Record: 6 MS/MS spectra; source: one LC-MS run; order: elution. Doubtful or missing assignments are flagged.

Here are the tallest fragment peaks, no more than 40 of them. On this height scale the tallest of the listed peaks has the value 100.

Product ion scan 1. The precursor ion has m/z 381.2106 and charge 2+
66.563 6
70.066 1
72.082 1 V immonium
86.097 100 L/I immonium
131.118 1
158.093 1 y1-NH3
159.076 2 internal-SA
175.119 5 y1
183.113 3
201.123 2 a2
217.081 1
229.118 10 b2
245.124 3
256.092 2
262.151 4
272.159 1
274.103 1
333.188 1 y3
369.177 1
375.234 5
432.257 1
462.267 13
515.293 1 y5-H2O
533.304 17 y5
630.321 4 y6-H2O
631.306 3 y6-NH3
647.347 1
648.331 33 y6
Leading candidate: LDVTSAR
Match probability: 75%
Other contenders: VEGTLSR (confidence 10%)
More than one sequence is compatible with the scan.

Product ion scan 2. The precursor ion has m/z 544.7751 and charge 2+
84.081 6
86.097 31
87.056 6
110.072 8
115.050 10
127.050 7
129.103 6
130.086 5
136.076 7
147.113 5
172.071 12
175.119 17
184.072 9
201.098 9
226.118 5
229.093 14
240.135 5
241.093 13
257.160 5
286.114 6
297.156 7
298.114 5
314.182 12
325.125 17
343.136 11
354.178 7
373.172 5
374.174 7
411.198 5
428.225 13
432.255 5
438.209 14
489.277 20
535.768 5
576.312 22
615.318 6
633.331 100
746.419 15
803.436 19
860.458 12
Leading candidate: no confident match

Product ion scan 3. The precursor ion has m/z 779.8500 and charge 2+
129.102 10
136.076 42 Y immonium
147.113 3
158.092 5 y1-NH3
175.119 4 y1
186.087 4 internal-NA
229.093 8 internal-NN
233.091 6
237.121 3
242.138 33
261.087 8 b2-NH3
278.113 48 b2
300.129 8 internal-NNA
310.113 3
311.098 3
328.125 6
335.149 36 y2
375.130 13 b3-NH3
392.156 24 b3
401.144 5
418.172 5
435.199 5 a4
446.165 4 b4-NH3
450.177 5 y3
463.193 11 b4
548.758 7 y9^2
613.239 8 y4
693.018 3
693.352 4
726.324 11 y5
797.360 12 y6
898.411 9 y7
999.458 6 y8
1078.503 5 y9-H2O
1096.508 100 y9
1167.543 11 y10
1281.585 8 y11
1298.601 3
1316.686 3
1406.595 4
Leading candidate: YNNAPTTALYDC[Carbamidomethyl]R
Match probability: 90%
Other contenders: none close

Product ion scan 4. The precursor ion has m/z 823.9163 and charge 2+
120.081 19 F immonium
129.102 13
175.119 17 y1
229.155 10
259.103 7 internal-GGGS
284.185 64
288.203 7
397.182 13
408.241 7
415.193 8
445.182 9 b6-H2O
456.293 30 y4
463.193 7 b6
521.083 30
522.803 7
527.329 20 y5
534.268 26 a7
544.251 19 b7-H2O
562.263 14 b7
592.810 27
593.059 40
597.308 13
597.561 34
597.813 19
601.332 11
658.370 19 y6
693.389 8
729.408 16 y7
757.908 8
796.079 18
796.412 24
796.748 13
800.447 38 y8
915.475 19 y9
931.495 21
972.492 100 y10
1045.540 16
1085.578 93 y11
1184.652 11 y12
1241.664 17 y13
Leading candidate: FGGGSGVIGDAAMAPLAR
Match probability: 90%
Other contenders: none close

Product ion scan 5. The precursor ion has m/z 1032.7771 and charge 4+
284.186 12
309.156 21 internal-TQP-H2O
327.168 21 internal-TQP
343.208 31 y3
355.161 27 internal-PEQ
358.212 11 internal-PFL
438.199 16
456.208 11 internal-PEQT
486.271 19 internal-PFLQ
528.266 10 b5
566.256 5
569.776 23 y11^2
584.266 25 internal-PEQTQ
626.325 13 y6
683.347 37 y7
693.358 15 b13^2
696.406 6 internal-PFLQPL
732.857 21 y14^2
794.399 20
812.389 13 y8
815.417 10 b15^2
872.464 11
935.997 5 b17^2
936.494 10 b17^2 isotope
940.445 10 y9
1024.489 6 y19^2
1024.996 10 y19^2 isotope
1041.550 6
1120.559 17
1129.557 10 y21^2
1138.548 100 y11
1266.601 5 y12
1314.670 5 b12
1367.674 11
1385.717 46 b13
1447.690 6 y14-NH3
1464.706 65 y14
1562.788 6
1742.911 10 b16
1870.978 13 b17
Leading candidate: PLTTDLKVETSEAPFLQPLPEQTQPTQPTQEGPADAPR
Match probability: 90%
Other contenders: none close

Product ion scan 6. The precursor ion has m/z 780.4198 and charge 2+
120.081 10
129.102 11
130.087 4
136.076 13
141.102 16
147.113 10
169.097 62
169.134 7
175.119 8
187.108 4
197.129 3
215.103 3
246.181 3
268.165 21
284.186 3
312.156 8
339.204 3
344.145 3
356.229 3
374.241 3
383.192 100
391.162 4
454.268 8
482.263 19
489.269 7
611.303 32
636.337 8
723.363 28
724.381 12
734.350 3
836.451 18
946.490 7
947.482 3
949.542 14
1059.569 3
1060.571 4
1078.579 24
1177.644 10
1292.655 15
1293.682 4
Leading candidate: no reliable match

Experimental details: In terms of species, the sample is from Myxococcus xanthus DK 1622. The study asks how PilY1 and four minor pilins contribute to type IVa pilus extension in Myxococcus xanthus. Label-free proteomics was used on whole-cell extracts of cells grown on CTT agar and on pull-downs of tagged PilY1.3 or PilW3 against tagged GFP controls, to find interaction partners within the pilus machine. For digestion, trypsin was used. The instrument used was Q Exactive.